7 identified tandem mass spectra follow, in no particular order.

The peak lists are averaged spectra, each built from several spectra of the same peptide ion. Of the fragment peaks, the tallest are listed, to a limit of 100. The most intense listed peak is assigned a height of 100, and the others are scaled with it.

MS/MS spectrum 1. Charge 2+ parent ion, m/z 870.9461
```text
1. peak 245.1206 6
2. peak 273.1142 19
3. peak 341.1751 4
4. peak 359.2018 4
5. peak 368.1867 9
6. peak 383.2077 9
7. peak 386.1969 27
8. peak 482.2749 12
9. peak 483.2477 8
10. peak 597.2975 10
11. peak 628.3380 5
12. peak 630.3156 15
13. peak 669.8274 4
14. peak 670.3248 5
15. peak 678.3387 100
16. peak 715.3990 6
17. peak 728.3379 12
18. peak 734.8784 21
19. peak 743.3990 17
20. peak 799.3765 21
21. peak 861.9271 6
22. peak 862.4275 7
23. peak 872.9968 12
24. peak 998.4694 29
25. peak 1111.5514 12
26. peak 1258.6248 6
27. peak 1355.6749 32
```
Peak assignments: 383.2077 is y3 +AHR | 482.2749 is y4 +V | 597.2975 is y5 +D | 728.3379 is y6 +M | 799.3765 is y7 +A | 998.4694 is y9 +QA | 1111.5514 is y10 +L | 1258.6248 is y11 +F | 1355.6749 is y12 +P | 678.3387 is y12 2+ | 734.8784 is y13 2+ +L | 273.1142 is b4 | 386.1969 is b5 +L | 483.2477 is b6 +P | 630.3156 is b7 +F | 743.3990 is b8 +L | 669.8274 is y12-NH3 2+ | 368.1867 is b5-H2O | 245.1206 is a4 | 715.3990 is a8 | 861.9271 is p-H2O 2+ | 862.4275 is p-NH3 2+ | 628.3380 is internal-PFLQAA | 670.3248 is y12-NH3 2+ M+1
Match: SGGALPFLQAAMDVAHR
Match confidence: very high
Formula: C76H121N23O22S
Monoisotopic mass: 1739.8777 Da
Residues whose order the peaks leave open: S1-A4, Q9-A10, A15-R17

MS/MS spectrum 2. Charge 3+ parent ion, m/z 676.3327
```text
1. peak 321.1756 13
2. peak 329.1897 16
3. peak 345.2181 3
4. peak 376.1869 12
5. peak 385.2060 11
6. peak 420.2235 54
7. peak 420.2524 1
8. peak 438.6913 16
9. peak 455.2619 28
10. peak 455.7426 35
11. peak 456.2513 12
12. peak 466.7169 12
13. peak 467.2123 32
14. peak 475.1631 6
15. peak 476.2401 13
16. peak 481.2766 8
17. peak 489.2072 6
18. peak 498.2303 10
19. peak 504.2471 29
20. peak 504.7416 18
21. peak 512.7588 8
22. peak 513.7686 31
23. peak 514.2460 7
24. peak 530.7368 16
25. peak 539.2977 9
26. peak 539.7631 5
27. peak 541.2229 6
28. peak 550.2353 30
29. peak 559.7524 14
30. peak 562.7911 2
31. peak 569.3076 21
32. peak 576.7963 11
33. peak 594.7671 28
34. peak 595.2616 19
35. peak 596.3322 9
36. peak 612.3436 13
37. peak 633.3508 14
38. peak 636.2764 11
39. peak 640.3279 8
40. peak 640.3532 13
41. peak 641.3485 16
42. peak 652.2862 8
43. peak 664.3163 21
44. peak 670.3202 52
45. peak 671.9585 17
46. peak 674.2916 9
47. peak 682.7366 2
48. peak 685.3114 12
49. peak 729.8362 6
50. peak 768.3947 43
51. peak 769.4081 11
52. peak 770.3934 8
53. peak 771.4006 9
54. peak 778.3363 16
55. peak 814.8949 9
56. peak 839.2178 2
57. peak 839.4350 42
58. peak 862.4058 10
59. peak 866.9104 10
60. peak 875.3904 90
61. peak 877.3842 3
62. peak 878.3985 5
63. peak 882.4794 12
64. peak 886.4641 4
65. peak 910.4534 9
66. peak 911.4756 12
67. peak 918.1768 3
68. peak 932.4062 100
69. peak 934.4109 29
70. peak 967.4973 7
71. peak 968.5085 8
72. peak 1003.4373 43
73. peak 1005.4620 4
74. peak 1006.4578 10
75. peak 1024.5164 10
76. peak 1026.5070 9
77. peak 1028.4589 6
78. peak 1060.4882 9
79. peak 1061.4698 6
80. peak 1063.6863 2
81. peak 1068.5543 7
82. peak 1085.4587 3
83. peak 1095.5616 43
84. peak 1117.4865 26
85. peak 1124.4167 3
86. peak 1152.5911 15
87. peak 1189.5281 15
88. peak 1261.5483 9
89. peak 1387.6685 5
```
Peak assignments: 778.3363 is y6 | 875.3904 is y7 +P | 932.4062 is y8 +G | 466.7169 is y8 2+ | 1003.4373 is y9 +A | 1060.4882 is y10 +G | 530.7368 is y10 2+ | 1117.4865 is y11 +G | 594.7671 is y12 2+ +A | 1387.6685 is y14 +QA | 729.8362 is y15 2+ +A | 455.2619 is b5 | 569.3076 is b6 +N | 640.3532 is b7 +A | 768.3947 is b8 +Q | 839.4350 is b9 +A | 420.2235 is b9 2+ | 910.4534 is b10 +A | 455.7426 is b10 2+ | 967.4973 is b11 +G | 1024.5164 is b12 +G | 512.7588 is b12 2+ | 1095.5616 is b13 +A | 1152.5911 is b14 +G | 576.7963 is b14 2+ | 862.4058 is b19 2+ | 385.2060 is y3-H2O | 514.2460 is y4-NH3 | 674.2916 is y5-NH3 | 550.2353 is y11-H2O 2+ | 685.3114 is y14-H2O 2+ | 376.1869 is b8-NH3 2+ | 504.2471 is b12-NH3 2+ | 539.7631 is b13-NH3 2+ | 612.3436 is a7 | 882.4794 is a10 | 670.3202 is p-H2O 3+ | 456.2513 is b10 2+ M+1 | 504.7416 is b12-NH3 2+ M+1 | 595.2616 is y12 2+ M+1 | 769.4081 is b8 M+1 | 968.5085 is b11 M+1
Match: RGAAVNAQAAGGAGPSC[Carbamidomethyl]QVER
Match confidence: very high
Formula: C80H135N31O29S
Monoisotopic mass: 2025.9763 Da
Residues whose order the peaks leave open: R1-V5, S16-V19, E20-R21

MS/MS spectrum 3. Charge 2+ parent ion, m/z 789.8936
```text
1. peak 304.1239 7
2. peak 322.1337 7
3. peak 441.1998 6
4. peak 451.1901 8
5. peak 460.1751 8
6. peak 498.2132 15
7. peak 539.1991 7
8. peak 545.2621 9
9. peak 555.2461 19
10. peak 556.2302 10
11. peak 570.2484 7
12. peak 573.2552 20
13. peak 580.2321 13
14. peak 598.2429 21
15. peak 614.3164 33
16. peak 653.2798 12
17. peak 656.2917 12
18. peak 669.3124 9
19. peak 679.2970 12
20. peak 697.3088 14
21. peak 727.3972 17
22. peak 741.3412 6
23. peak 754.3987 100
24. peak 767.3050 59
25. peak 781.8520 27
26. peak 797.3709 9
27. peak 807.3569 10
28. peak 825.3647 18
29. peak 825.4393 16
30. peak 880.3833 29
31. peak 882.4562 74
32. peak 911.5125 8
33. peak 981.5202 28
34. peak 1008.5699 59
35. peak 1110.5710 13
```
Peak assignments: 754.3987 is y7 | 825.4393 is y8 +A | 882.4562 is y9 +G | 981.5202 is y10 +V | 1110.5710 is y11 +E | 322.1337 is b3 +SFS | 598.2429 is b5 +FE | 697.3088 is b6 +V | 825.3647 is b8 +GA | 304.1239 is b3-H2O | 451.1901 is b4-H2O | 580.2321 is b5-H2O | 679.2970 is b6-H2O | 807.3569 is b8-H2O | 570.2484 is a5 | 669.3124 is a6 | 797.3709 is a8
Match: SFSFEVGAPPNVAEK
Match confidence: high
Formula: C72H107N17O23
Monoisotopic mass: 1577.7726 Da
Residues whose order the peaks leave open: S1-S3, P9-K15

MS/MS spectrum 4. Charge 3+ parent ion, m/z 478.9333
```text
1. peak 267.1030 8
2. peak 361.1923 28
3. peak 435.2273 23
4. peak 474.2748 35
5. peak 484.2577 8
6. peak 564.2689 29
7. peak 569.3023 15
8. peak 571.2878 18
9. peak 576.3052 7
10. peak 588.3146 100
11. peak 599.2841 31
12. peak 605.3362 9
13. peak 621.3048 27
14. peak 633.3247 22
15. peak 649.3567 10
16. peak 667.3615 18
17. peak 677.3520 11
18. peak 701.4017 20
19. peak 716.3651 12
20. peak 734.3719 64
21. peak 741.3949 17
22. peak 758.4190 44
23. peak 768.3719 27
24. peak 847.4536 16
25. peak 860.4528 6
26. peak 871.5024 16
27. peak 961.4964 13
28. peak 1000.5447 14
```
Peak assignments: 361.1923 is y2 +WR | 474.2748 is y3 +L | 588.3146 is y4 +N | 701.4017 is y5 +L | 758.4190 is y6 +G | 871.5024 is y7 +L | 1000.5447 is y8 +E | 569.3023 is y9 2+ +H | 667.3615 is y11 2+ +PV | 435.2273 is b4 | 564.2689 is b5 +E | 677.3520 is b6 +L | 734.3719 is b7 +G | 847.4536 is b8 +L | 961.4964 is b9 +N | 571.2878 is y4-NH3 | 741.3949 is y6-NH3 | 716.3651 is b7-H2O | 649.3567 is a6 | 267.1030 is internal-HE | 576.3052 is internal-PVHEL | 633.3247 is internal-PVHELG
Match: TPVHELGLNLWR
Match confidence: very high
Formula: C66H103N19O17
Monoisotopic mass: 1433.7779 Da
Residues whose order the peaks leave open: P2-V3, W11-R12

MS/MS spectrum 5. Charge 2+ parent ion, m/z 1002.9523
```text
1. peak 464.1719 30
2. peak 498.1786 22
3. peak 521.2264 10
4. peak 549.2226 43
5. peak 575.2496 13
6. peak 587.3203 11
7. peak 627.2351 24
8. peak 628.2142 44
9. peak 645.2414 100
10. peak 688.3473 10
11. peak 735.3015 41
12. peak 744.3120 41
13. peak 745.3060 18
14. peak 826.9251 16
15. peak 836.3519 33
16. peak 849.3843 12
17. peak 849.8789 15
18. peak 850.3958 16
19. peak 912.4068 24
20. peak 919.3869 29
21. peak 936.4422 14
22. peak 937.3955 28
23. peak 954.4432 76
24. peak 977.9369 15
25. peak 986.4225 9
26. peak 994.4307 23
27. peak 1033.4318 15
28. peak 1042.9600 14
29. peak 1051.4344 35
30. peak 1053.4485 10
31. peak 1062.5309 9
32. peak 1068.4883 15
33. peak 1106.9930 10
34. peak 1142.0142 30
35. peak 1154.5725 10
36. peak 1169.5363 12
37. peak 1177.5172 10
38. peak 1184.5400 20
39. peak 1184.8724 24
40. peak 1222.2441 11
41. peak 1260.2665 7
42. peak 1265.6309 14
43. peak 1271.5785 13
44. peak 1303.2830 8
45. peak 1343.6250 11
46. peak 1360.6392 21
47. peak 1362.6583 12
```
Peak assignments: 498.1786 is y4 | 645.2414 is y5 +F | 744.3120 is y6 +V | 954.4432 is y8 +PL | 1068.4883 is y9 +N | 1169.5363 is y10 +T | 549.2226 is b6 | 735.3015 is b7 +W | 836.3519 is b8 +T | 937.3955 is b9 +T | 1051.4344 is b10 +N | 1360.6392 is b13 +PLV | 627.2351 is y5-H2O | 628.2142 is y5-NH3 | 936.4422 is y8-H2O | 919.3869 is b9-H2O | 1033.4318 is b10-H2O | 1343.6250 is b13-NH3 | 521.2264 is a6 | 994.4307 is p-NH3 2+ | 464.1719 is internal-FDNS | 745.3060 is y6 M+1
Match: SGFEGAWTTNPLVFDNSY
Match confidence: high
Formula: C92H125N21O30
Monoisotopic mass: 2003.8901 Da
Residues whose order the peaks leave open: S1-A6, P11-L12, D15-Y18

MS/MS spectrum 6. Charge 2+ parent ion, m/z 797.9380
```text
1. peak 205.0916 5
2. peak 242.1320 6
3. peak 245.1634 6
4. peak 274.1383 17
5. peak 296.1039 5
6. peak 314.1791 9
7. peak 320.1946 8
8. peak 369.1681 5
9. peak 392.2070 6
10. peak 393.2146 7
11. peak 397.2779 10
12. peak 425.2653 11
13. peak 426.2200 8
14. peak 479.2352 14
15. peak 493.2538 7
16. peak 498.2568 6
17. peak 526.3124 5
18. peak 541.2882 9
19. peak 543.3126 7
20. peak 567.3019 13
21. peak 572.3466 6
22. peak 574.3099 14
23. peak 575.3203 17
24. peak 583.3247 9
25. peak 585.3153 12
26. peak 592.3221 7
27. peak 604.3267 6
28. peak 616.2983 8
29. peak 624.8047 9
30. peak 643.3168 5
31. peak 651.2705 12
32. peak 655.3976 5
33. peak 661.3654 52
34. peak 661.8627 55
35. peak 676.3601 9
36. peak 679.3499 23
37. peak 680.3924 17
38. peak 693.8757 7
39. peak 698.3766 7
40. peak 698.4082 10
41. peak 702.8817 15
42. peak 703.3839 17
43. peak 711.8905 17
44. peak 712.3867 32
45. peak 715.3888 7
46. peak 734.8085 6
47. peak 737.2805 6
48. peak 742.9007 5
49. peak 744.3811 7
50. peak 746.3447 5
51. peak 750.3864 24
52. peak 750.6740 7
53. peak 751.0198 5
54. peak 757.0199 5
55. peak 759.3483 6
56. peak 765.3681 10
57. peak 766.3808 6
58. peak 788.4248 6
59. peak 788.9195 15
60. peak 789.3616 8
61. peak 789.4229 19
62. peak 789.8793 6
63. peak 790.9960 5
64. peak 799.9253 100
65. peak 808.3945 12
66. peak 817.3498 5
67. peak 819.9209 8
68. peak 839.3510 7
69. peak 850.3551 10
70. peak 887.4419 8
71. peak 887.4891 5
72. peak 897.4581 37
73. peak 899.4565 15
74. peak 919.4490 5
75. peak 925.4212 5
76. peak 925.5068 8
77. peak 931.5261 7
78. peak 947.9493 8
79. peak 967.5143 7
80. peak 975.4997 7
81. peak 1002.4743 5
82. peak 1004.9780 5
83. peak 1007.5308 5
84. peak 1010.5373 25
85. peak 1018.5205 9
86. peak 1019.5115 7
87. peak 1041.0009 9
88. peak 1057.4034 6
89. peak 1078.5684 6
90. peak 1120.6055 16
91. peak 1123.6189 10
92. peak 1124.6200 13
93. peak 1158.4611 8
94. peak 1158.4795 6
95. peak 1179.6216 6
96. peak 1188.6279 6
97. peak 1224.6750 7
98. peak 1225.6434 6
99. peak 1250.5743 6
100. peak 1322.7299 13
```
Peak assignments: 392.2070 is y4 | 493.2538 is y5 +T | 592.3221 is y6 +V | 679.3499 is y7 +S | 750.3864 is y8 +A | 897.4581 is y9 +F | 1010.5373 is y10 +L | 1123.6189 is y11 +L | 1224.6750 is y12 +T | 661.3654 is y13 2+ +P | 711.8905 is y14 2+ +T | 274.1383 is b3 +TAT | 585.3153 is b6 +PTL | 698.4082 is b7 +L | 574.3099 is y6-H2O | 604.3267 is y12-NH3 2+ | 702.8817 is y14-H2O 2+ | 703.3839 is y14-NH3 2+ | 567.3019 is b6-H2O | 680.3924 is b7-H2O | 788.9195 is p-H2O 2+ | 789.4229 is p-NH3 2+ | 425.2653 is internal-PTLL | 661.8627 is y13 2+ M+1 | 1124.6200 is y11 M+1
Match: TATPTLLFASVTGTSK
Match confidence: very high
Formula: C71H119N17O24
Monoisotopic mass: 1593.8614 Da
Residues whose order the peaks leave open: T1-A2, G13-K16

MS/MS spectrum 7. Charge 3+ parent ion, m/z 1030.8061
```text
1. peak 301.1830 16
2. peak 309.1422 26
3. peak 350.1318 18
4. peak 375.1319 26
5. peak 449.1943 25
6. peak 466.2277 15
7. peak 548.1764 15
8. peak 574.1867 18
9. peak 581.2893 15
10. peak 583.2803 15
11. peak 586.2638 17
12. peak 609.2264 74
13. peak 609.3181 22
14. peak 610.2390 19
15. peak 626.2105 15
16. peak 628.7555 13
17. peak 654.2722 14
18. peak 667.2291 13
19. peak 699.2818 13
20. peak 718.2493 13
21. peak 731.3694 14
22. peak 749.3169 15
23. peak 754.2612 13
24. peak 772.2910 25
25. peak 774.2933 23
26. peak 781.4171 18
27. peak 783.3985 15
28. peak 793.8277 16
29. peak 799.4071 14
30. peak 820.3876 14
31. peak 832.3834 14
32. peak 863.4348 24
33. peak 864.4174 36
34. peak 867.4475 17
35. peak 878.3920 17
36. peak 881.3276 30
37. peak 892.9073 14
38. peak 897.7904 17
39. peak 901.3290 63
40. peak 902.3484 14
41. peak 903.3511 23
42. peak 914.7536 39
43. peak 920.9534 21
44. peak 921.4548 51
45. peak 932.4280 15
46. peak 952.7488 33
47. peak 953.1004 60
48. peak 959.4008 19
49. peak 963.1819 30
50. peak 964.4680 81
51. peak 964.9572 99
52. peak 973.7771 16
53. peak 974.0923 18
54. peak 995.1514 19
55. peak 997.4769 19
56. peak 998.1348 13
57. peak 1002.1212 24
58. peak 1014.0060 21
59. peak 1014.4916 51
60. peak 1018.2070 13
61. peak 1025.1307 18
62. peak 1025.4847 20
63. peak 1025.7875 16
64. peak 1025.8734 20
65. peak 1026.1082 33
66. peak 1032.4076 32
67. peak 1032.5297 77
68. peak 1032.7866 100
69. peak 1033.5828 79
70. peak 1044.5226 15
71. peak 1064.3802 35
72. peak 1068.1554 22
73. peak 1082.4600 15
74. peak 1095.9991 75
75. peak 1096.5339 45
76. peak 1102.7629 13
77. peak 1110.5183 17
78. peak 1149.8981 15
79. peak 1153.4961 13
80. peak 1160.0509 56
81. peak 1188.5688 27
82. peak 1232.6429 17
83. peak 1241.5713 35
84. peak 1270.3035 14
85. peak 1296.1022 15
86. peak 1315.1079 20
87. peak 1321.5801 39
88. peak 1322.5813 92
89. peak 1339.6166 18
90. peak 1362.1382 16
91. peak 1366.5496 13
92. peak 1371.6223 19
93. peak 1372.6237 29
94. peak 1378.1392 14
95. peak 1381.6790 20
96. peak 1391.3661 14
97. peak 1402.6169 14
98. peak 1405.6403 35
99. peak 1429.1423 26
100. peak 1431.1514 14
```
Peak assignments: 609.3181 is y5 | 799.4071 is y14 2+ | 863.4348 is y15 2+ +Q | 920.9534 is y16 2+ +D | 964.4680 is y17 2+ +S | 1014.0060 is y18 2+ +V | 1160.0509 is y20 2+ +EY | 1241.5713 is y21 2+ +Y | 1321.5801 is y22 2+ +C[Carbamidomethyl] | 350.1318 is b3 +SFD | 449.1943 is b4 +V | 609.2264 is b5 +C[Carbamidomethyl] | 772.2910 is b6 +Y | 901.3290 is b7 +E | 1064.3802 is b8 +Y | 1362.1382 is y23-H2O 2+ | 754.2612 is b6-H2O | 1025.1307 is p-NH3 3+ | 375.1319 is internal-DVC[Carbamidomethyl] | 610.2390 is b5 M+1 | 964.9572 is y17 2+ M+1
Match: SFDVC[Carbamidomethyl]YEYVSDQGNELYELVAHLPDK
Match confidence: high
Formula: C138H200N32O47S
Monoisotopic mass: 3089.3964 Da
Residues whose order the peaks leave open: S1-D3, G13-A21, H22-K26

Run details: The sample material stems from Zea mays. Peptides were fragmented with CID.